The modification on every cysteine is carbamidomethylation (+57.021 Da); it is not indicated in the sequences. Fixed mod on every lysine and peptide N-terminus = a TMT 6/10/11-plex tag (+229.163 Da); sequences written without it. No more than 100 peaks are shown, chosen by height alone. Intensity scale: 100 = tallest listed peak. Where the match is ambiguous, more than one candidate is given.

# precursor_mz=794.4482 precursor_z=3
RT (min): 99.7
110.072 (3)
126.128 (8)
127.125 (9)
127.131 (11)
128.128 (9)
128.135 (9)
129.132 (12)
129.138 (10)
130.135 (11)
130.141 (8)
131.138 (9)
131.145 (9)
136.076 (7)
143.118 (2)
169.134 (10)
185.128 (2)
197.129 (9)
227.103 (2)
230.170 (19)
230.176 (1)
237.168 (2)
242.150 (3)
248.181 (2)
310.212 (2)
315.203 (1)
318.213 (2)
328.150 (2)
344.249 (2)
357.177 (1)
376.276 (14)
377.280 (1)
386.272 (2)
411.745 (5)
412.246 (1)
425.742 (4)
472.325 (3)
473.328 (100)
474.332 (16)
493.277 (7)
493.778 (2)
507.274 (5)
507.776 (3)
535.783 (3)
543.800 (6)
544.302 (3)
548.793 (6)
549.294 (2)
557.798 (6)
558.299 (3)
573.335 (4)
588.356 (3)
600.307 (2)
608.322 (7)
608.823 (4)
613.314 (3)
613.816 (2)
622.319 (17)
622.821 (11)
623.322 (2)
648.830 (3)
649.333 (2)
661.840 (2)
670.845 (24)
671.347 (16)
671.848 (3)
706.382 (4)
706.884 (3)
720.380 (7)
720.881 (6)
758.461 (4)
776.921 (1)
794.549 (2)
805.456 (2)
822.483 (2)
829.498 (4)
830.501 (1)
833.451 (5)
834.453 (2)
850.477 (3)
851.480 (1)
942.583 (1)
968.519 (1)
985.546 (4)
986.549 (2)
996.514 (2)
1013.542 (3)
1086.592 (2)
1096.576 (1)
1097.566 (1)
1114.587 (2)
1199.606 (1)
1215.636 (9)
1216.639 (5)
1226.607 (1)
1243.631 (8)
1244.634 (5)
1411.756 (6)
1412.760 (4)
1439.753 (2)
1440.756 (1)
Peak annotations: 126.128 is reporter ion | 127.125 is reporter ion | 127.131 is reporter ion | 128.128 is reporter ion | 128.135 is reporter ion | 129.132 is reporter ion | 129.138 is reporter ion | 130.135 is reporter ion | 130.141 is reporter ion | 131.138 is reporter ion | 131.145 is reporter ion | 136.076 is Imm-Y | 169.134 is int(PV-CO) | 185.128 is int(IA) | 197.129 is int(PV) | 227.103 is int(EP) | 230.170 is cleaved tag | 237.168 is y2++ | 242.150 is int(IAG) | 310.212 is int(PVI) | 328.150 is int(TEP) | 357.177 is int(AGLD) | 376.276 is y1+ | 377.280 is y1+ iso1 | 386.272 is b1+ | 425.742 is b5++ | 473.328 is y2+ | 474.332 is y2+ iso1 | 507.274 is b6++ | 507.776 is b6++ iso1 | 548.793 is b7-H2O++ | 549.294 is b7-H2O++ iso1 | 557.798 is b7++ | 558.299 is b7++ iso1 | 573.335 is b3-NH3+ | 588.356 is y3+ | 613.314 is b8-H2O++ | 613.816 is b8-H2O++ iso1 | 622.319 is b8++ | 622.821 is b8++ iso1 | 623.322 is b8++ iso2 | 661.840 is b9-H2O++ | 670.845 is b9++ | 671.347 is b9++ iso1 | 671.848 is b9++ iso2 | 720.380 is b10++ | 720.881 is b10++ iso1 | 758.461 is y5+ | 776.921 is b11++ | 822.483 is a5+ | 829.498 is y6+ | 830.501 is y6+ iso1 | 833.451 is b5-NH3+ | 834.453 is b5-NH3+ iso1 | 850.477 is b5+ | 851.480 is b5+ iso1 | 942.583 is y7+ | 985.546 is a6+ | 986.549 is a6+ iso1 | 996.514 is b6-NH3+ | 1013.542 is b6+ | 1086.592 is a7+ | 1096.576 is b7-H2O+ | 1097.566 is b7-NH3+ | 1114.587 is b7+ | 1215.636 is a8+ | 1216.639 is a8+ iso1 | 1226.607 is b8-NH3+ | 1243.631 is b8+ | 1244.634 is b8+ iso1 | 1411.756 is a10+ | 1412.760 is a10+ iso1 | 1439.753 is b10+ | 1440.756 is b10+ iso1
Ranked matches:
* RFGPYYTEPVIAGLDPK, 0.99
PTMs: only the fixed ones | Formula: C107[13C]8H175N23[15N]2O29 | Precursor mass error: +1.3 ppm | Intensity explained: 88% | Bonds covered: 12 of 16

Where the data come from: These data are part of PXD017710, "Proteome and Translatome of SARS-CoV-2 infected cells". The analysed material came from Homo sapiens. The sample: run type: fraction series; material: cells; fraction: 5. Enzymatic digestion was performed using trypsin. Precursors were fragmented using HCD; instrument: Q Exactive HF.